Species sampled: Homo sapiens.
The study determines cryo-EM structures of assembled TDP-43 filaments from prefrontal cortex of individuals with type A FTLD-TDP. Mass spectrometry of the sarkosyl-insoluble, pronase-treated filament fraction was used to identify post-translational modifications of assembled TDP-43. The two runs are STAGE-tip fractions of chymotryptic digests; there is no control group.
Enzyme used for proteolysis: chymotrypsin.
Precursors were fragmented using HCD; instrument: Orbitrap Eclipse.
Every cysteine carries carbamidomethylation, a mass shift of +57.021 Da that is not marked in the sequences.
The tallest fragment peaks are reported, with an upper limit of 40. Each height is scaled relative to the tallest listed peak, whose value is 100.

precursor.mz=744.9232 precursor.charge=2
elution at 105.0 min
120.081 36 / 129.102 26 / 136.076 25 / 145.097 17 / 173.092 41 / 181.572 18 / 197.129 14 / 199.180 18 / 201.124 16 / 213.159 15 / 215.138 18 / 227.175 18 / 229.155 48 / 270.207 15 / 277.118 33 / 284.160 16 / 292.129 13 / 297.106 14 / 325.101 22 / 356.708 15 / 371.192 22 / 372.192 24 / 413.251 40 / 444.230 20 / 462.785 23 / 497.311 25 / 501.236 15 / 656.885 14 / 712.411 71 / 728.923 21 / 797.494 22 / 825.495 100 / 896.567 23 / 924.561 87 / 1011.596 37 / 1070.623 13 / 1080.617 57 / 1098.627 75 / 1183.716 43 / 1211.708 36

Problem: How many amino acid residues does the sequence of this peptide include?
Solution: A total of 14 residues.

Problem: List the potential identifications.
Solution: NRLISQIVSSITAS (prob. 0.99)

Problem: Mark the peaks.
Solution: 825.50 is b7; 924.56 is b8; 1098.63 is b10; 712.41 is b6; 1080.62 is b10-H2O; 1183.72 is a11; 173.09 is int TA; 413.25 is b7²⁺; 1011.60 is b9; 1211.71 is b11; 462.79 is b8²⁺; 896.57 is a8; 797.49 is a7; 199.18 is int LI-CO; 227.18 is int LI; 215.14 is int IT; 145.10 is int TA-CO; 201.12 is int IS; 213.16 is int IV; 656.89 is b12²⁺; 197.13 is int IT-H2O

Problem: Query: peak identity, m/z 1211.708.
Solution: m/z 1211.708 is identified as b11, representing the first 11 residues (NRLISQIVSSI), charge 1+.

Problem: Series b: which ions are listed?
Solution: b6, b7, b8, b9, b10, b11 and b12.

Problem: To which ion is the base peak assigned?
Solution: What appears at m/z 825.495 is b7, namely the first 7 residues (NRLISQI), charge 1+.

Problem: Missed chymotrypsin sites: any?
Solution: No cut occurred after L3, so the count is 1.